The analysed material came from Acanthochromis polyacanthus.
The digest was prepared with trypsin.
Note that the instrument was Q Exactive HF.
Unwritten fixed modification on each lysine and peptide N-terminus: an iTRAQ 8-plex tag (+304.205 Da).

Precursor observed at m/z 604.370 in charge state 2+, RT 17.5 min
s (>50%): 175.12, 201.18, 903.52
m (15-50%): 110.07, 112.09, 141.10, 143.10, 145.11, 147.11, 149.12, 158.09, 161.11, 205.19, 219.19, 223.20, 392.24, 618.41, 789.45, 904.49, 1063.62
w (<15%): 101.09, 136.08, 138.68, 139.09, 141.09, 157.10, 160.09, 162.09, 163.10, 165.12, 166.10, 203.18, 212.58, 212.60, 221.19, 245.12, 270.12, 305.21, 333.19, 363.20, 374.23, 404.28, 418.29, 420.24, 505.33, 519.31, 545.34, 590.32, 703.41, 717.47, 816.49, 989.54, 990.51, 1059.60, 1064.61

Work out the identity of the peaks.
imm. R-NH3 at 112.09, y1-NH3 at 158.09, y1 at 175.12, y2-NH3 at 245.12, intact tag at 305.21, y3 at 363.20, b1 at 392.24, b2 at 505.33, y5 at 590.32, b3 at 618.41, y6 at 703.41, y7 at 816.49

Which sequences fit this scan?
SLLVQTSR, very strong

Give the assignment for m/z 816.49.
m/z 816.49 is identified as y7, representing the last 7 residues (LLVQTSR), charge 1+.

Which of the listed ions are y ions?
y1, y3, y5, y6 and y7.

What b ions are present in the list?
b1, b2 and b3.